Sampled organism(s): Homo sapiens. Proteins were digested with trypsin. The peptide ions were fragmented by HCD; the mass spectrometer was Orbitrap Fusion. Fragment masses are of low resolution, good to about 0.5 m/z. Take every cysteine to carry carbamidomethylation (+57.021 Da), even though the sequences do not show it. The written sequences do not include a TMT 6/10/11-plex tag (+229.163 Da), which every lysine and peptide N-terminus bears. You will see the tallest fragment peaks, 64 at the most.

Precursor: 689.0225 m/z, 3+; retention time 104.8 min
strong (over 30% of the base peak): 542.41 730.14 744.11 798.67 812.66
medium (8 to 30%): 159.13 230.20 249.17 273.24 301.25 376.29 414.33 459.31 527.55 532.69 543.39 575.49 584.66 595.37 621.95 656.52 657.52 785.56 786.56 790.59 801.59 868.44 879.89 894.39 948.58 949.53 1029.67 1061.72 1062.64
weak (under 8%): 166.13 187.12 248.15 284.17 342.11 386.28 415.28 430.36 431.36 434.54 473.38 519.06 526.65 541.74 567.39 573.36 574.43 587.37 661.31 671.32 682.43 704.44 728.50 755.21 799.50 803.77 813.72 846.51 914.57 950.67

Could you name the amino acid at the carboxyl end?
F (phenylalanine).

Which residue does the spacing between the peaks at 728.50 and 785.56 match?
A gap of 57.06 fits glycine (G), residue mass 57.02.

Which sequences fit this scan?
AIQWGEDGRPFHYLF (prob. 0.99)

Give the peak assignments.
159.13: W immonium; 166.13: y1; 273.24: a1; 301.25: b1; 386.28: a2; 414.33: b2; 415.28: b2 isotope; 519.06: y8++; 542.41: b3; 543.39: b3 isotope; 567.39: y9-H2O++; 621.95: b9++; 728.50: b4; 744.11: b11++; 785.56: b5; 786.56: b5 isotope; 812.66: b12++; 894.39: b13++; 914.57: b6; 1029.67: b7

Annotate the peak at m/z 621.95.
m/z 621.95, ion b9++, the first 9 residues (AIQWGEDGR), charge 2+.

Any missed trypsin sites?
None present.

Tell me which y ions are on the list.
y1 and y8.

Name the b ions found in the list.
b1, b2, b3, b4, b5, b6, b7, b9, b11, b12 and b13.